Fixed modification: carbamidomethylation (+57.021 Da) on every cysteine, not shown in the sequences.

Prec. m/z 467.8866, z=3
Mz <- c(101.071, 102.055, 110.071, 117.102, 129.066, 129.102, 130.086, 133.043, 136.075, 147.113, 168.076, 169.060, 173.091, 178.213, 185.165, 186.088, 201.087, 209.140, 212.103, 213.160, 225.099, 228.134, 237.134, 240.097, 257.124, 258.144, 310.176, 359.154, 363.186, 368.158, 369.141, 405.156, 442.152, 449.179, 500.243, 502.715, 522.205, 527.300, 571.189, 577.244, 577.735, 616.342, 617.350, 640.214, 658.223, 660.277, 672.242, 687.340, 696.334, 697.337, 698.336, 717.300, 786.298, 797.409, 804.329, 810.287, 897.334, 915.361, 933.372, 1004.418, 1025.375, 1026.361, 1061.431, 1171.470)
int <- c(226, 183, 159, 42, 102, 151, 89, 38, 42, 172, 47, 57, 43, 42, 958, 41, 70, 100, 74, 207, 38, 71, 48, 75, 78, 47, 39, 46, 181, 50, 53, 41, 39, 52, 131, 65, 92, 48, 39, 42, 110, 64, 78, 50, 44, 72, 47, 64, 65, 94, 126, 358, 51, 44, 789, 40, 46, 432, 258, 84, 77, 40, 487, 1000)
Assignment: LVQGAESGCHSEK (confidence 0.99)
Theoretical neutral mass: 1400.6354 Da
Matched intensity: 76%
Observed mass: 1400.638 Da
Order not shown by the fragments: L1-V2, S11-E12
Assigned peaks: y(1) +K (147.11), y(3) +SE (363.19), y(4) +H (500.24), y(5) +C (660.28), y(6) +G (717.30), y(6)^2 (359.15), y(7) +S (804.33), y(8) +E (933.37), y(9) +A (1004.42), y(10) +G (1061.43), b(2) +LV (213.16), y(1)-H2O (129.10), y(1)-NH3 (130.09), y(2)-H2O (258.14), y(3)-H2O^2 (173.09), y(8)-H2O (915.36), y(11)-H2O (1171.47), a(2) (185.17), int(GA) (129.07), int(QG) (186.09), int(AE) (201.09), int(HS) (225.10), int(VQ) (228.13), int(QGA) (257.12), int(SGCH) (442.15), imm(Q) (101.07), imm(E) (102.06), imm(H) (110.07), imm(C(cam)) (133.04)

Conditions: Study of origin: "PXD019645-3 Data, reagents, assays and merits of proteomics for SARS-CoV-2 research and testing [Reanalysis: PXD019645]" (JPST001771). The sample: material: cells. Cleaved with trypsin. Instrument: Orbitrap Fusion Lumos.